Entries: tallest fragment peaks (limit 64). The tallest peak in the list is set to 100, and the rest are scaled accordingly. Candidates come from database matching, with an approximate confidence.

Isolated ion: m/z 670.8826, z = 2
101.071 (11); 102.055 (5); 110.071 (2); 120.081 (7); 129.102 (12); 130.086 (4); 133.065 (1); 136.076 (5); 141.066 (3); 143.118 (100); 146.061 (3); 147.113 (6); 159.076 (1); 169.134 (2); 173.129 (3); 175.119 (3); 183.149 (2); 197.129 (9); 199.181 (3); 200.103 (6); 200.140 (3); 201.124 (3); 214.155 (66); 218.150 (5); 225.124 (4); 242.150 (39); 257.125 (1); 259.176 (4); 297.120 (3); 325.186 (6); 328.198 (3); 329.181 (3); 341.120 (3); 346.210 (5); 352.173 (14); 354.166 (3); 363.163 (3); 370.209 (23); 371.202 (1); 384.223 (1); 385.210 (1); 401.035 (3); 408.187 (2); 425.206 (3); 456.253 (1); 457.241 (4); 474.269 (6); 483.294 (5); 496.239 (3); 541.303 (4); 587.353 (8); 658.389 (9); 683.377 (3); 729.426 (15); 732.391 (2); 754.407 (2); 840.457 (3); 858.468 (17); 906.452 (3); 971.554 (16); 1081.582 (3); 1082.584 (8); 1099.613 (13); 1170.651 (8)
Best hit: [Carbamidomethyl]-LAQLEAALQQAK
Probability: 85%
Modifications: carbamidomethylation on the N-terminus
Monoisotopic mass: 1339.7460 Da
Precursor error: +3.5 ppm
Explained intensity: 80%
Backbone bonds with an ion: 11 of 11
Species: Homo sapiens
Residues whose order the peaks leave open: none
Assignments: 101.071 (immonium Q), 102.055 (immonium E), 129.102 (y1-H2O), 130.086 (y1-NH3), 143.118 (a1), 147.113 (y1), 200.103 (int AQ), 200.140 (y2-H2O), 201.124 (y2-NH3), 214.155 (a2), 218.150 (y2), 242.150 (b2), 257.125 (int QQ), 328.198 (y3-H2O), 329.181 (y3-NH3), 346.210 (y3), 370.209 (b3), 384.223 (int AALQ), 385.210 (int LEAA), 457.241 (y4-NH3), 474.269 (y4), 483.294 (b4), 541.303 (y10-H2O(2+)), 587.353 (y5), 658.389 (y6), 683.377 (b6), 729.426 (y7), 754.407 (b7), 840.457 (y8-H2O), 858.468 (y8), 971.554 (y9), 1082.584 (y10-NH3), 1099.613 (y10), 1170.651 (y11)

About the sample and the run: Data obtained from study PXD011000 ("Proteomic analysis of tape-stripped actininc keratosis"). Species: Homo sapiens. Sample conditions: material: skin stratum corneum (tape strip); clinical group: normal skin. Protease: trypsin. The fragmentation method was HCD, and the measurements were made on Q Exactive.